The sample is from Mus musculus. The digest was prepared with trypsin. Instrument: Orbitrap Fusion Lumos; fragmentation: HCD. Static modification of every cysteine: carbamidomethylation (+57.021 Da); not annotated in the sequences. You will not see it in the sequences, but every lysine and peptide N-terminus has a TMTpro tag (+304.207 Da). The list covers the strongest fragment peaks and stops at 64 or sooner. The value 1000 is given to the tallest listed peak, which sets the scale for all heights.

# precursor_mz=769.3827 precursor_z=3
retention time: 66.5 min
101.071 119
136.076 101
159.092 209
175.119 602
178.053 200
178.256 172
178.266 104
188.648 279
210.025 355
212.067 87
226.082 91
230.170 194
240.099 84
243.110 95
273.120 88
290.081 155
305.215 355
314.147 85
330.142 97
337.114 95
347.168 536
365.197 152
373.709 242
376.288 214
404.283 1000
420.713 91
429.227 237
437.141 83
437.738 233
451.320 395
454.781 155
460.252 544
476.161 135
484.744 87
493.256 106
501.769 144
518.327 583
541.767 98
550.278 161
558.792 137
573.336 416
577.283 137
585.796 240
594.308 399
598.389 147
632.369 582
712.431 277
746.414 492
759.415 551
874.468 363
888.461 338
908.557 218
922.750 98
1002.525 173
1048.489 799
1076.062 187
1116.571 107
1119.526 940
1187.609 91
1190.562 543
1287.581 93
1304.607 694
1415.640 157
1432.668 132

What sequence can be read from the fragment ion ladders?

The neutral mass of the precursor (m/z 769.3827, 3+) is 2305.126 Da.

From a start of water plus a proton (19.018), the y ions read from the C-terminal end:
y1 175.119: +156.101 = R
y3 347.168: +172.049 = a gap that could be D + G
y4 460.252: +113.084 = L/I
y5 573.336: +113.084 = L/I
y6 759.415: +186.079 = W
y7 888.461: +129.046 = E
y8 1048.489: +160.028 = C(+57.02)
y9 1119.526: +71.037 = A
y10 1190.562: +71.036 = A
y11 1304.607: +114.045 = N
y12 1432.668: +128.061 = Q
What remains between the final y ion and the whole peptide (MH+)? 873.47 = an open gap

b series (read from the N-terminus; start 1.007, a proton):
b1 404.283: +403.276 = V with the terminal +304.21
b2 518.327: +114.044 = N
b3 632.369: +114.042 = N
b4 746.414: +114.045 = N
b5 874.468: +128.054 = Q
b6 1002.525: +128.057 = Q
b7 1116.571: +114.046 = N
b8 1187.609: +71.038 = A

Sequence with mass gaps: VNNNQQNAACEWLL<172.049>R. L is written for L/I.

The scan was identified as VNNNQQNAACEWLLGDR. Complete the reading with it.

172.049 Da is GD, whose residues add up to 172.048.
Total: 2305.119 Da calculated, 2305.126 Da from the precursor.

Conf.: 99%
Peak labels: 175.119 y1 | 347.168 y3 | 460.252 y4 | 573.336 y5 | 759.415 y6 | 888.461 y7 | 1048.489 y8 | 1119.526 y9 | 1190.562 y10 | 1304.607 y11 | 1432.668 y12 | 404.283 b1 | 518.327 b2 | 632.369 b3 | 746.414 b4 | 874.468 b5 | 1002.525 b6 | 1116.571 b7 | 1187.609 b8 | 273.120 y2-17 | 330.142 y3-17 | 1287.581 y11-17 | 1415.640 y12-17 | 376.288 a1 | 243.110 internal-NQ | 290.081 internal-CE | 314.147 internal-QNA | 476.161 internal-CEW | 101.071 Imm-Q | 159.092 Imm-W | 305.215 cleaved tag